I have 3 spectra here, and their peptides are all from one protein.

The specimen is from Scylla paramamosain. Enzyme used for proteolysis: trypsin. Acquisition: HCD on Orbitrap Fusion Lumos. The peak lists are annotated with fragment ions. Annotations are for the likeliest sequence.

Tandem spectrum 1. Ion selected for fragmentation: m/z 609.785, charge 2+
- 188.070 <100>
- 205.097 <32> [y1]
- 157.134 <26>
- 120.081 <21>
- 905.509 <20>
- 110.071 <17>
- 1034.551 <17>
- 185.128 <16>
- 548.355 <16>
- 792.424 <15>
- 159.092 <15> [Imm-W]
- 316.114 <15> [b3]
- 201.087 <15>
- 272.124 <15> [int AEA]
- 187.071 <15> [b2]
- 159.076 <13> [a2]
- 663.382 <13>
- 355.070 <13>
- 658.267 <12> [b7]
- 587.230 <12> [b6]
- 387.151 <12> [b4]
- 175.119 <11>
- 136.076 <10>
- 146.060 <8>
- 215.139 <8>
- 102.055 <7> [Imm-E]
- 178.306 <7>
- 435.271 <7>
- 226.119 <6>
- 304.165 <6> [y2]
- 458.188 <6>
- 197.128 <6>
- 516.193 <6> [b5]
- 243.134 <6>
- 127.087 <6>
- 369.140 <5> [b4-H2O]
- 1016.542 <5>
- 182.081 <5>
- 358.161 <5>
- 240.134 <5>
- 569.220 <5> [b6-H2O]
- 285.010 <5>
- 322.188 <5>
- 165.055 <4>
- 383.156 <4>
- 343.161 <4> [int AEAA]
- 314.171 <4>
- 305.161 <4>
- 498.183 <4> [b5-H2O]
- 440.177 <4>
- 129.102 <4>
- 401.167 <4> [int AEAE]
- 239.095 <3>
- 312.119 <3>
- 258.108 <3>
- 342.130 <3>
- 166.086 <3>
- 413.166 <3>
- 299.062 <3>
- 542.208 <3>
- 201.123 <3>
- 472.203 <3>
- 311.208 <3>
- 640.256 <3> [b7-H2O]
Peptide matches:
1. DAEAEAALGSVW [0.99]

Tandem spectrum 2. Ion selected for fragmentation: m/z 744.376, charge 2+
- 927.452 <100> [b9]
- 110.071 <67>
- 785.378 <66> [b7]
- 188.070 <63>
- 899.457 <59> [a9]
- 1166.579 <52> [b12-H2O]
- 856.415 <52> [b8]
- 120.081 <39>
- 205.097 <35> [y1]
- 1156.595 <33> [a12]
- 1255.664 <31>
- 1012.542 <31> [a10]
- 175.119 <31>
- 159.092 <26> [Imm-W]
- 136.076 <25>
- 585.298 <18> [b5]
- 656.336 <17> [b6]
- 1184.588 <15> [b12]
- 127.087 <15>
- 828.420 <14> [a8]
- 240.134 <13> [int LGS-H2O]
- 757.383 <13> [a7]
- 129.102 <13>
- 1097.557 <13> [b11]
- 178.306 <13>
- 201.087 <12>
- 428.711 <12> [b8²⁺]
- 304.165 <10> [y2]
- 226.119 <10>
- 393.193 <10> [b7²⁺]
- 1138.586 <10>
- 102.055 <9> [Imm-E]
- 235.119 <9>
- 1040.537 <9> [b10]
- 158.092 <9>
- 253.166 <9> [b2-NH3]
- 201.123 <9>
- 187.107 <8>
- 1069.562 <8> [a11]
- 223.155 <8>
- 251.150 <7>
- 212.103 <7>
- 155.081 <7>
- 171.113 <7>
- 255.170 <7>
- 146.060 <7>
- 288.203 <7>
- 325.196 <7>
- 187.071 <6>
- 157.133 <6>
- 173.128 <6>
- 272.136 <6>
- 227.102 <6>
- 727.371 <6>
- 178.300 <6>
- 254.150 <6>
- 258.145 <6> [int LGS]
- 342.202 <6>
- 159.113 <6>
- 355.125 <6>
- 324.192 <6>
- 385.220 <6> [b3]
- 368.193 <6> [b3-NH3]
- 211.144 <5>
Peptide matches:
1. LRDAEAEAALGSVW [0.99]

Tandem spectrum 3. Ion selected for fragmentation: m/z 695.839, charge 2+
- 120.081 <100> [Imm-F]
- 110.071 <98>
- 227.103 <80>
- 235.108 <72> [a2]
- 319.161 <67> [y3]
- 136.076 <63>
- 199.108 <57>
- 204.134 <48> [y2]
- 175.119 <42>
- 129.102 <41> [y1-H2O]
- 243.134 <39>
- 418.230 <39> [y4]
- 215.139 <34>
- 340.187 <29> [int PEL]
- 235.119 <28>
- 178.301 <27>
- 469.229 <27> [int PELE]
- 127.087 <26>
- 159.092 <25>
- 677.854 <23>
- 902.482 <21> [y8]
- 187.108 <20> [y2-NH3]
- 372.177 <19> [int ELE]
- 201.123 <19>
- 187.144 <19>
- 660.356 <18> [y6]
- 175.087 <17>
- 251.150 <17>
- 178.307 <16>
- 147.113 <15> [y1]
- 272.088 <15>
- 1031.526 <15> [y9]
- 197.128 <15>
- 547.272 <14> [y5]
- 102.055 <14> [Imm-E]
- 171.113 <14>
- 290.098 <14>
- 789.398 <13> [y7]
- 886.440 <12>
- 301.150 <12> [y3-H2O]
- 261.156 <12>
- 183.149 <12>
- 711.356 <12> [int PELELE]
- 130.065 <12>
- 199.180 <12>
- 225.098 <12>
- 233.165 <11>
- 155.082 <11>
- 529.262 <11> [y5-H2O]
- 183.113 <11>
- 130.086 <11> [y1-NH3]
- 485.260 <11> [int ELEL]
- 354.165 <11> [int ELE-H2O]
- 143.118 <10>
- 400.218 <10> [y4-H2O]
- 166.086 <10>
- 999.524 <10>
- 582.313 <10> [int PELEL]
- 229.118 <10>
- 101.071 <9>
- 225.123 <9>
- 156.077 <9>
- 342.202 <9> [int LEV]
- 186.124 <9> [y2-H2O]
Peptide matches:
1. DFPELELEVN(+0.98)GK [0.99]

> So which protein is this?
H(+)-transporting two-sector ATPase (O3P69_014476, A0AAW0TBR7).

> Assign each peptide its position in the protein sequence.
LRDAEAEAALGSVW (14-27), DAEAEAALGSVW (16-27), DFPELELEVNGK (278-289).

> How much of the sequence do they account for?
Residue count: 26 covered of 605 total (4%).